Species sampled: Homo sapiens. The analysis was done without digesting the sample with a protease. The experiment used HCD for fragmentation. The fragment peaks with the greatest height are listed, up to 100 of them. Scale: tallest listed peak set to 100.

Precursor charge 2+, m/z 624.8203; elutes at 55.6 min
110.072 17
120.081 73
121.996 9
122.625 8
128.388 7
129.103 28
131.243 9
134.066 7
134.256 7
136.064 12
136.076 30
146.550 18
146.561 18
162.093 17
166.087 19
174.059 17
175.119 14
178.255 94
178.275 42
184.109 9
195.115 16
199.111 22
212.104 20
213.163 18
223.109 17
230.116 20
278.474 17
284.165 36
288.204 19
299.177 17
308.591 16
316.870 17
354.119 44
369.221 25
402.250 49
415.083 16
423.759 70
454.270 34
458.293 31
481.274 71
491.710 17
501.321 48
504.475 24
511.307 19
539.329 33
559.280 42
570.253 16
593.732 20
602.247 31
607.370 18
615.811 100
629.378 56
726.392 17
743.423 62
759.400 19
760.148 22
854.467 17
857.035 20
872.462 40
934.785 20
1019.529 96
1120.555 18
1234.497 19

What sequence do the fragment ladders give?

The precursor, m/z 624.8203 with charge state 2+, has neutral mass 1247.626 Da.

y ladder, starting at 19.018 for water plus a proton, read from the C-terminus:
y2 288.204: +269.186 = a gap, perhaps L/I + R
y3 402.250: +114.046 = N
y4 501.321: +99.071 = V
y5 629.378: +128.057 = Q
y6 743.423: +114.045 = N
y7 872.462: +129.039 = E
y8 1019.529: +147.067 = F
Gap between the last y ion and the whole peptide (MH+): 229.10 = a gap, perhaps Q + T

That gives [gap 229.10]FENQVN[gap 269.186]; these steps do not settle the rest.

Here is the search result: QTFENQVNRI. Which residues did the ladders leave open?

229.10: QT, 229.106 by calculation
269.186: RI, 269.185 by calculation
Total: 1247.626 Da calculated, 1247.626 Da from the precursor.

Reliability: 99%
Peak annotations: 120.081 (immonium F), 212.104 (b2-H2O), 230.116 (b2), 288.204 (y2), 402.250 (y3), 501.321 (y4), 559.280 (b9++), 602.247 (b5-H2O), 615.811 (precursor-H2O++), 629.378 (y5), 726.392 (y6-NH3), 743.423 (y6), 854.467 (y7-H2O), 872.462 (y7), 1019.529 (y8)